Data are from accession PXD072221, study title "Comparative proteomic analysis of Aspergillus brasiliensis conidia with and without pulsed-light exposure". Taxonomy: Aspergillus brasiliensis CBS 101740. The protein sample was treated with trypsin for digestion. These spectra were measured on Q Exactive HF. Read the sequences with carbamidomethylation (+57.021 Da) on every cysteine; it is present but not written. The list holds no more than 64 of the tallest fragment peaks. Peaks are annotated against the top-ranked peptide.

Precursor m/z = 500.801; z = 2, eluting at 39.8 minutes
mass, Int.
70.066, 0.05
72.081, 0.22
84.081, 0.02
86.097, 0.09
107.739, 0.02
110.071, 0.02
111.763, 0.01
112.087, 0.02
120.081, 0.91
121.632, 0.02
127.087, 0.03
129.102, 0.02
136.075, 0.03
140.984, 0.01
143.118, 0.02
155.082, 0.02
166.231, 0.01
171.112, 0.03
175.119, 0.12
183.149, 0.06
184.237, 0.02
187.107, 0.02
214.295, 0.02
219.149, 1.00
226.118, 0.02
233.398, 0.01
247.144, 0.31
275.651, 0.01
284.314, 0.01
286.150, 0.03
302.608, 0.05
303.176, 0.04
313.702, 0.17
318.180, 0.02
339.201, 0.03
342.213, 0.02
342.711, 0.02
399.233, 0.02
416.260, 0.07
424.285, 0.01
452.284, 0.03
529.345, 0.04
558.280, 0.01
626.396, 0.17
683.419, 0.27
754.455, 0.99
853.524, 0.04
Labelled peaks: y(1) at 175.119 | y(2) at 303.176 | y(3) at 416.260 | y(4) at 529.345 | y(5) at 626.396 | y(5)^2 at 313.702 | y(6) at 683.419 | y(6)^2 at 342.213 | y(7) at 754.455 | y(8) at 853.524 | b(2) at 247.144 | b(3) at 318.180 | y(2)-NH3 at 286.150 | y(3)-NH3 at 399.233 | a(2) at 219.149 | int. GP-CO at 127.087 | int. VA-CO at 143.118 | int. GP at 155.082 | int. VA at 171.112 | int. AGP at 226.118 | int. AGPI at 339.201 | int. PIIQ at 452.284 | imm P at 70.066 | imm V at 72.081 | imm L/I at 86.097 | imm R-NH3 at 112.087 | imm F at 120.081
Sequence: FVAGPIIQR, probability 99%
Molecular formula: C47H77N13O11
Intensity explained: 92%
Bonds covered: 8 of 8
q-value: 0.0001
Source protein: Uncharacterized protein (ASPBRDRAFT_671211, A0A1L9UPN0)
Residues: 640-648
Residues whose order the peaks leave open: none